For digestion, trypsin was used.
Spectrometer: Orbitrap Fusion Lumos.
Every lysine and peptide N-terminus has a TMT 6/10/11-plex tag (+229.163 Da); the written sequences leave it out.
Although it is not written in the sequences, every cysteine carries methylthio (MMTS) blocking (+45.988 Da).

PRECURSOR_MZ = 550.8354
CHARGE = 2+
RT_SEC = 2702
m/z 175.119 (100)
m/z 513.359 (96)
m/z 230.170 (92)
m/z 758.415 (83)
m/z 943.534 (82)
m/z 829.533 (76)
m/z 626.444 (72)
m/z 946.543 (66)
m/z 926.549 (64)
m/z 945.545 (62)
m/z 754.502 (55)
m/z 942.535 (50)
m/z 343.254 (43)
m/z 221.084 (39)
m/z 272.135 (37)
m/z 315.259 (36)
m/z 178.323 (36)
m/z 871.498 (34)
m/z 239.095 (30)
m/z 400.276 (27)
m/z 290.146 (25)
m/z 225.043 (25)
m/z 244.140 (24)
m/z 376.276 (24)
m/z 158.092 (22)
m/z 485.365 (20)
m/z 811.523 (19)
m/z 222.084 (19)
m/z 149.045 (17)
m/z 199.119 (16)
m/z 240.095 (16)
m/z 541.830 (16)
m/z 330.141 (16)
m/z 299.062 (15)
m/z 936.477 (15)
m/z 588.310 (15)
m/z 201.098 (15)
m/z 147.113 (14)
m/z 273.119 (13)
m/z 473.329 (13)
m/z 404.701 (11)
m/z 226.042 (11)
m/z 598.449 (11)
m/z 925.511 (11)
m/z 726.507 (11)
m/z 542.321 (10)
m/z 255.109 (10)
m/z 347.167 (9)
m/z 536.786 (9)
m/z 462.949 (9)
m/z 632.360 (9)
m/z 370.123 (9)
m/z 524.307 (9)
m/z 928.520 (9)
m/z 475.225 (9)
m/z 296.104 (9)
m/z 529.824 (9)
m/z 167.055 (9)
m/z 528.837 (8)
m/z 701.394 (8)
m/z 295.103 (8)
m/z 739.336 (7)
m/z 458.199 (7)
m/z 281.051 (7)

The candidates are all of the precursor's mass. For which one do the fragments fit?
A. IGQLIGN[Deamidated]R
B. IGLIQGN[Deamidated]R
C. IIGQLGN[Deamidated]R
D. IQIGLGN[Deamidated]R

IGLIQGN[Deamidated]R, listed as B.

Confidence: 99%
Explained peaks:
158.092	y1-NH3
175.119	y1
230.170	cleaved tag
272.135	y2-H2O
273.119	y2-NH3
290.146	y2
315.259	a1
330.141	y3-NH3
343.254	b1
347.167	y3
400.276	b2
458.199	y4-NH3
475.225	y4
485.365	a3
513.359	b3
541.830	parent-H2O++
542.321	parent-NH3++
588.310	y5
598.449	a4
626.444	b4
701.394	y6
726.507	a5
754.502	b5
758.415	y7
811.523	b6
926.549	b7